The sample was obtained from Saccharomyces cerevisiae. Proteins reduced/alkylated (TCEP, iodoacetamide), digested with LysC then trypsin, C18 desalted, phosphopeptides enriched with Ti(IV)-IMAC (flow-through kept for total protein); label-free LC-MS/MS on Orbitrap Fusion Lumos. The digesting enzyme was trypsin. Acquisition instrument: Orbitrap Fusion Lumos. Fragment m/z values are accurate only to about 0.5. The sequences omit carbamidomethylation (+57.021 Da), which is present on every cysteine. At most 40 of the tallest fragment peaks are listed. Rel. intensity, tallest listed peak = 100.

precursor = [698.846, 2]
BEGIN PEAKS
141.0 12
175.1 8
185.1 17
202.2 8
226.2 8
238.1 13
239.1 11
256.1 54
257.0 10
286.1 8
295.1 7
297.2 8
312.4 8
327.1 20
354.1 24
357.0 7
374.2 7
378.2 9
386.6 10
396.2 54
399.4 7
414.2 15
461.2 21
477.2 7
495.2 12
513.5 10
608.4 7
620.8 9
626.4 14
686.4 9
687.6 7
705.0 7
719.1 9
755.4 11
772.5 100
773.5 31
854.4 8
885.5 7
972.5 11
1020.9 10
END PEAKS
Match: S[Phospho]ADASIPTISNIK - 99%
Modifications: phosphorylation on S1; Elemental formula: C56H98N15O24P; Calculated mass: 1395.6647 Da; Bonds covered: 7 of 12; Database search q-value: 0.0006; Protein match: Uncharacterized protein JIP4 (JIP4, Q03361); Position in protein: 510-522; Protein's organism: Saccharomyces cerevisiae; Precursor neutral mass: 1395.677 Da; Order not shown by the fragments: S1-A2, P7-I9, N11-K13
What each peak is: y7+ 772.5 | b3-H3PO4+ 256.1 | y7+ isotope 773.5 | b3+ 354.1 | y4+ 461.2 | b4-H3PO4+ 327.1 | b5-H3PO4+ 414.2 | b2-H3PO4+ 141.0 | b2+ 239.1 | y7-NH3+ 755.4 | y9+ 972.5 | y10-H2O++ 513.5 | y8+ 885.5 | y3+ 374.2